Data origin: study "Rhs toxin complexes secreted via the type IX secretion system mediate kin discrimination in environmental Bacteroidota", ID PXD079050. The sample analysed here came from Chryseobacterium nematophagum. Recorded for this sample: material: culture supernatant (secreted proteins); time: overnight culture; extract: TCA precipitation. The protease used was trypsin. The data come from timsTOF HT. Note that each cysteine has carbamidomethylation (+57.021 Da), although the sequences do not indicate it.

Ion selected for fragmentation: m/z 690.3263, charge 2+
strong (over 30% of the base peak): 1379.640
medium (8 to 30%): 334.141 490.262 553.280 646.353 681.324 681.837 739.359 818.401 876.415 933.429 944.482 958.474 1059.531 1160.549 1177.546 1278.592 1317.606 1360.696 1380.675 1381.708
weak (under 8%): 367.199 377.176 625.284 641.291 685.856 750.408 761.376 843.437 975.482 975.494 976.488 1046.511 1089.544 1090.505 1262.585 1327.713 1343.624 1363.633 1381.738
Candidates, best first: {"FADLDGN[+0.9840]GVIDSR": "very strong"}
Chemical formula: C58H90N16O23 | Calculated mass: 1378.6365 Da | Mass error: +1.1 ppm | Cleavages seen: 7 of 12 | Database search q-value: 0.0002 | Order not shown by the fragments: F1-D3, G8-V9, D11-R13
Marked peaks:
m/z 377.176: y3
m/z 490.262: y4
m/z 646.353: y6
m/z 761.376: y7
m/z 818.401: y8
m/z 933.429: y9
m/z 1046.511: y10
m/z 334.141: b3
m/z 681.324: precursor-H2O²⁺
m/z 1379.640: precursor